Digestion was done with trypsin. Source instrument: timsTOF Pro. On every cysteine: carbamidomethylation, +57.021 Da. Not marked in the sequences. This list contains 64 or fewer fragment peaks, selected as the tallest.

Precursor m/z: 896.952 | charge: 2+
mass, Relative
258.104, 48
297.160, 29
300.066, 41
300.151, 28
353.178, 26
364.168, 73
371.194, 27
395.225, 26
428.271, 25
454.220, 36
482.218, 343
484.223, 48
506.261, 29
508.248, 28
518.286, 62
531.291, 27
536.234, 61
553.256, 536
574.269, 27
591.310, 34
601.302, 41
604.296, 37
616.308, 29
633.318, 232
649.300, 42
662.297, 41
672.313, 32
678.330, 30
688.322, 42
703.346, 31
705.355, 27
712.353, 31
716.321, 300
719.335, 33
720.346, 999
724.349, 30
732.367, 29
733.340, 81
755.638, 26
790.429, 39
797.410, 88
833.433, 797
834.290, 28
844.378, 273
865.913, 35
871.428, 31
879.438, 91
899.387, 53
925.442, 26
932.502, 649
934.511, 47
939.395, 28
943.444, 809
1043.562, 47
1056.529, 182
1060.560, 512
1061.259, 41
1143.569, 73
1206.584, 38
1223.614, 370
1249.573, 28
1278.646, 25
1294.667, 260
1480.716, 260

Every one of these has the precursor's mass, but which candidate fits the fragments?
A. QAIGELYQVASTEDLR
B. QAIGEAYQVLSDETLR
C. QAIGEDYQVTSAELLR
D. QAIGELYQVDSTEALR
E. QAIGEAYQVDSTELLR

Which one? B, QAIGEAYQVLSDETLR. The b and y ion matches total 6 for A, 12 for B, 4 for C, 4 for D and 9 for E.

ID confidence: secure, 99%
Peak assignments:
- 518.286: y4
- 633.318: y5
- 720.346: y6
- 833.433: y7
- 932.502: y8
- 1060.560: y9
- 1223.614: y10
- 1294.667: y11
- 712.353: y12++
- 1480.716: y13
- 797.410: y14++
- 733.340: b7
- 1206.584: y10-NH3
- 703.346: y12-H2O++
- 732.367: y13-NH3++
- 353.178: b4-NH3
- 482.218: b5-NH3
- 553.256: b6-NH3
- 716.321: b7-NH3
- 844.378: b8-NH3
- 943.444: b9-NH3
- 1056.529: b10-NH3
- 1143.569: b11-NH3
- 705.355: a7
- 371.194: int. AIGE